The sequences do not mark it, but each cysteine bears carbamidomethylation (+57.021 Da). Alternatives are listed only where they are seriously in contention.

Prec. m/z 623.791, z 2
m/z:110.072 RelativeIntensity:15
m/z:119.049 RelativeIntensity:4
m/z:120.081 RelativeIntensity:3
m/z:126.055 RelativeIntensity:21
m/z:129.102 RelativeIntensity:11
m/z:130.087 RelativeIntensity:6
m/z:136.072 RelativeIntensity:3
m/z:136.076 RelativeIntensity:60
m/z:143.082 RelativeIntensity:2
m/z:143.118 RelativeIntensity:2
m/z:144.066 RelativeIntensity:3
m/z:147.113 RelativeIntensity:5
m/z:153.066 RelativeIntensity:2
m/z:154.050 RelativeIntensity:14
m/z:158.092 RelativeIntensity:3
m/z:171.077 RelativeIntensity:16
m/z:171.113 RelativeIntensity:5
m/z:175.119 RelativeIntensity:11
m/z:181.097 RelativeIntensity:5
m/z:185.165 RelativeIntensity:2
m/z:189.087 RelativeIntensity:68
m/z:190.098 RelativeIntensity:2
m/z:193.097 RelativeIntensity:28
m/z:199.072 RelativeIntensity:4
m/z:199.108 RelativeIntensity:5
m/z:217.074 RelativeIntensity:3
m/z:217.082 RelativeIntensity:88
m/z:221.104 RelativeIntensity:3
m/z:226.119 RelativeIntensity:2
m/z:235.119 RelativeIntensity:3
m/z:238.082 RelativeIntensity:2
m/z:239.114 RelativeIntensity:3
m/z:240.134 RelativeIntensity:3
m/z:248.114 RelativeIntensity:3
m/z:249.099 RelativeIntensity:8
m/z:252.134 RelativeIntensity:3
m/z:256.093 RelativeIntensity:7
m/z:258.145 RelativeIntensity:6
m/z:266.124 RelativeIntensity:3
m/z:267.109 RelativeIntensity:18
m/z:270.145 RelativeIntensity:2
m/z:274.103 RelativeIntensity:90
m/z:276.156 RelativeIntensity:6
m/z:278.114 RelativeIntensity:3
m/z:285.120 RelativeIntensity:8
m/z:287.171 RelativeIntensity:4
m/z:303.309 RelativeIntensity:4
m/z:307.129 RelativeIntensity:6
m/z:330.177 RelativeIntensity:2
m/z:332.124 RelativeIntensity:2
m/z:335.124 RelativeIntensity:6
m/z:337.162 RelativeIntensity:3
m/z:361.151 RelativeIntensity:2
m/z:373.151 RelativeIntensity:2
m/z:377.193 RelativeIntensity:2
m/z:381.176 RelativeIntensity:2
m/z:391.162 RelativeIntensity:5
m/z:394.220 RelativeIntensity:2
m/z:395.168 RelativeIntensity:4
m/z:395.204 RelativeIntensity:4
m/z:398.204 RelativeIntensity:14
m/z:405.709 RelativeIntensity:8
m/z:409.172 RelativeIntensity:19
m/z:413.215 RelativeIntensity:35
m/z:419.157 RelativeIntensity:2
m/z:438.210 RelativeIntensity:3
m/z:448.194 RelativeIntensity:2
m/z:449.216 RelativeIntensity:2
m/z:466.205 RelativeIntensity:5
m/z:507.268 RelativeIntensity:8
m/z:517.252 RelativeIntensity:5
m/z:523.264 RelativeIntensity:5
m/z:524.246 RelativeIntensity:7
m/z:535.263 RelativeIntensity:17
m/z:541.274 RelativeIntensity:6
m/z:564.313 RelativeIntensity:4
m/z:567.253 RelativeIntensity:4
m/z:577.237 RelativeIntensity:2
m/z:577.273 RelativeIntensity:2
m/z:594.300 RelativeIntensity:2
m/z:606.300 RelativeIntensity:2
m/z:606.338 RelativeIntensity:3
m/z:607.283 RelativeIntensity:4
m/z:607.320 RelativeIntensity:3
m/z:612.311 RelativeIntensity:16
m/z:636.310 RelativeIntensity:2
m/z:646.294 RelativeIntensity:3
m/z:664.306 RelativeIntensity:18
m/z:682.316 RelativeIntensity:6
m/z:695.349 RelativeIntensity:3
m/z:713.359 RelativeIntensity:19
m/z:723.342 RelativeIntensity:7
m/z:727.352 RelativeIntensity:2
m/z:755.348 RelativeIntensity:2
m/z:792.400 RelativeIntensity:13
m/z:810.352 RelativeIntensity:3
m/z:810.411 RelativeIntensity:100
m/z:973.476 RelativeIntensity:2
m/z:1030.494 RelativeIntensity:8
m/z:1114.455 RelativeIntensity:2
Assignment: SEGYPTAQHEK
Confidence: very strong, 99%
Modifications: none; Formula: C53H79N15O20; Monoisotopic mass: 1245.5626 Da; Intensity explained: 72%; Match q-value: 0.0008; Source protein: Very long-chain specific acyl-CoA dehydrogenase, mitochondrial (Acadvl, P50544); Protein positions: 591-601; Protein's organism: Mus musculus; Specificity: one end was not made by the enzyme; Order not fixed by the main ion series: S1-E2
Fragment annotation:
147.11,y1
276.16,y2
413.22,y3
541.27,y4
612.31,y5
713.36,y6
810.41,y7
405.71,y7 2+
973.48,y8
1030.49,y9
217.08,b2
274.10,b3
129.10,y1-H2O
130.09,y1-NH3
258.15,y2-H2O
395.20,y3-H2O
523.26,y4-H2O
524.25,y4-NH3
594.30,y5-H2O
695.35,y6-H2O
792.40,y7-H2O
199.07,b2-H2O
256.09,b3-H2O
419.16,b4-H2O
189.09,a2
171.11,internal-PT-CO
181.10,internal-PT-H2O
199.11,internal-PT
239.11,internal-HE-CO
249.10,internal-HE-H2O
252.13,internal-PTA-H2O
266.12,internal-QH
267.11,internal-HE
270.15,internal-PTA
337.16,internal-AQH
395.17,internal-QHE
398.20,internal-PTAQ
438.21,internal-TAQH
466.21,internal-AQHE
535.26,internal-PTAQH
664.31,internal-PTAQHE
110.07,Imm-H
136.08,Imm-Y

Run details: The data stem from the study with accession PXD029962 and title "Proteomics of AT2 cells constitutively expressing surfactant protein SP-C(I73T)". The sample originates from Mus musculus. The peptides result from digestion with trypsin. Fragmentation by HCD; spectra measured on Q Exactive HF.